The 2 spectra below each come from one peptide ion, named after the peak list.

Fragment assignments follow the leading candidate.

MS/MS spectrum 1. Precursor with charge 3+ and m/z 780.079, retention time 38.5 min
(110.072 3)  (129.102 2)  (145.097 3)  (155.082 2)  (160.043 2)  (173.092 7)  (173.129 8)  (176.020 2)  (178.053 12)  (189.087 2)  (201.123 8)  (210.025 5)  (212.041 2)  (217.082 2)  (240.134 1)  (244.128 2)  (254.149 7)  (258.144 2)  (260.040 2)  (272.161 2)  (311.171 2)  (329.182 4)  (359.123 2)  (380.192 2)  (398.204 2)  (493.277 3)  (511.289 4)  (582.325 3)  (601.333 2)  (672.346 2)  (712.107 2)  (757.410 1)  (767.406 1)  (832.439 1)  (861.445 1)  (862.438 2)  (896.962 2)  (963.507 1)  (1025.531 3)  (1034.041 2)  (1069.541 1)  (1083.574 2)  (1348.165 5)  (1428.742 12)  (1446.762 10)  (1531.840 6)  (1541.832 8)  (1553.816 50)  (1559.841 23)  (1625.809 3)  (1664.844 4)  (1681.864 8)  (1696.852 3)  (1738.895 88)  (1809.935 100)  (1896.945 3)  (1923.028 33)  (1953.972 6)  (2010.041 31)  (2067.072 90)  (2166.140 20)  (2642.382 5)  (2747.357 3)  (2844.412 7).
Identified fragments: y11++ = 672.346, y13 +PL = 1553.816, y14 +Q = 1681.864, y15 +G = 1738.895, y16 +A = 1809.935, y17 +L = 1923.028, y18 +S = 2010.041, y19 +G = 2067.072, y19++ = 1034.041, y20 +V = 2166.140, y20++ = 1083.574, b2 +AT = 173.092, b3 +V = 272.161, b4 +G = 329.182, y14-NH3 = 1664.844, y14-H2O++ = 832.439, y15-NH3++ = 861.445, y16-NH3++ = 896.962, y19-NH3++ = 1025.531, b2-H2O = 155.082, b3-H2O = 254.149, b4-H2O = 311.171, b5-H2O = 398.204, b6-H2O = 511.289, b7-H2O = 582.325, b9-H2O = 767.406, a2 = 145.097, int. TV-CO = 173.129, int. TV = 201.123, int. TVG-H2O = 240.134, int. VGS = 244.128, int. TVG = 258.144
Ranking:
* ATVGSLAGQPLQERAQAWGERL	90%
Mods: none
Calculated monoisotopic mass: 2337.2189 Da
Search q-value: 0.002
Protein: Apolipoprotein E (APOE, P02649)
Precursor neutral mass: 2337.215 Da
Residues the ladder does not order: A1-T2, P10-L11, Q12-L22

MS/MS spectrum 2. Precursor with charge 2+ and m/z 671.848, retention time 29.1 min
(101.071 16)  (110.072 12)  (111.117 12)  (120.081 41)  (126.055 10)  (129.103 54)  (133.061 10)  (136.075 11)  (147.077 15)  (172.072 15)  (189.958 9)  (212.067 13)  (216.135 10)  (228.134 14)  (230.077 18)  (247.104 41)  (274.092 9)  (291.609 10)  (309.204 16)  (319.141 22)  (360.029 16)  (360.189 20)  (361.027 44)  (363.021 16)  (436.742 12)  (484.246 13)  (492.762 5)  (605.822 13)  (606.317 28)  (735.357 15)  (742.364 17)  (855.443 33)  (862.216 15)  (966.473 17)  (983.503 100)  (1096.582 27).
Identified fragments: y1 +N = 133.061, y2 +N = 247.104, y3 +L = 360.189, b2 +NG = 172.072, b3 +F = 319.141, b7 = 742.364, b8 +L = 855.443, b9 +Q = 983.503, b10 +L = 1096.582, b11++ +N = 605.822, y2-NH3 = 230.077, y11-NH3++ = 606.317, b9-NH3 = 966.473, int. KS = 216.135, int. LN = 228.134, imm Q = 101.071, imm H = 110.072, imm F = 120.081
Ranking:
* NGFKSHALQLNN	99%
Mods: none
Calculated monoisotopic mass: 1341.6789 Da
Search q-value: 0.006
Precursor neutral mass: 1341.681 Da
Residues the ladder does not order: N1-G2, K4-A7

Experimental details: Material from Homo sapiens was analysed. Serum from patients with biopsy-confirmed metabolic dysfunction-associated steatotic liver disease (MASLD) and matched healthy controls was profiled by untargeted low molecular weight proteomics and peptidomics. The goal was to find circulating peptides, especially oxidised apolipoprotein fragments, that distinguish MASLD from controls and relate to disease stage and metabolic features. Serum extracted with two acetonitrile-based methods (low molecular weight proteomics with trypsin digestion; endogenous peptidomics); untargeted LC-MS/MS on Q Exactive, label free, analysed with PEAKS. Sample conditions: material: serum. The analysis was done without digesting the sample with a protease. Spectrometer: Q Exactive.